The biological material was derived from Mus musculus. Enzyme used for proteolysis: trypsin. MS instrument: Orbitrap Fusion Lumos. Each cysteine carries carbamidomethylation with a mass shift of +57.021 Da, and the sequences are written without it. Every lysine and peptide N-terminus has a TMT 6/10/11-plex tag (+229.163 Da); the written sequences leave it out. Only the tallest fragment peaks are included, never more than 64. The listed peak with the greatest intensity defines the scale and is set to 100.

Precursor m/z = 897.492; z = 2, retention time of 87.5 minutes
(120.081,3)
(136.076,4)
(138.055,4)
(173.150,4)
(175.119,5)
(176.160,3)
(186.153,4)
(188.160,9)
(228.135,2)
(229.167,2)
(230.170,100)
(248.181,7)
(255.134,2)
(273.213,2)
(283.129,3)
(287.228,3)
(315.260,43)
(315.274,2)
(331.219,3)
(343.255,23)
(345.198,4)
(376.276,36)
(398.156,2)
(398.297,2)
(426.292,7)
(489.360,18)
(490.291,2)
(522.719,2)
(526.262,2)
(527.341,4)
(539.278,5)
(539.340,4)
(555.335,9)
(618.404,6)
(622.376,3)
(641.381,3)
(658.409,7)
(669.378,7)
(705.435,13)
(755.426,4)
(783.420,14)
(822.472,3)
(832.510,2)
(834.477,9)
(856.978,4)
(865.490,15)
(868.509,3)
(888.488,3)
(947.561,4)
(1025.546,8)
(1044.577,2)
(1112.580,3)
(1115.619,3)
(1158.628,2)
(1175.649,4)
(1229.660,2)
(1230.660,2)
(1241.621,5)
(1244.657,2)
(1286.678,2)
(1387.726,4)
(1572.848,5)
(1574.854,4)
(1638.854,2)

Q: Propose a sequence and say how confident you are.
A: IM(ox)ENNLESELK (99%)

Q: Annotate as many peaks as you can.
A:
* 230.170 = intact tag
* 315.260 = a1
* 376.276 = y1
* 343.255 = b1
* 489.360 = y2
* 865.490 = precursor-CH4SO(2+)
* 783.420 = b5-CH4SO
* 705.435 = y4
* 555.335 = b3-CH4SO
* 834.477 = y5
* 1025.546 = b7-CH4SO
* 669.378 = b4-CH4SO
* 426.292 = b2-CH4SO
* 618.404 = y3
* 1241.621 = b9-CH4SO
* 947.561 = y6
* 1175.649 = y8
* 1387.726 = y10-CH4SO
* 888.488 = precursor-H2O(2+)
* 1112.580 = b8-CH4SO
* 490.291 = b2
* 1286.678 = y9-H2O
* 1158.628 = y8-NH3
* 1044.577 = y7-NH3

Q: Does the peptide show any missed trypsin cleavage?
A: No missed sites.

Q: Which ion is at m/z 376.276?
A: What appears at m/z 376.276 is y1, namely the last residue (K), charge 1+.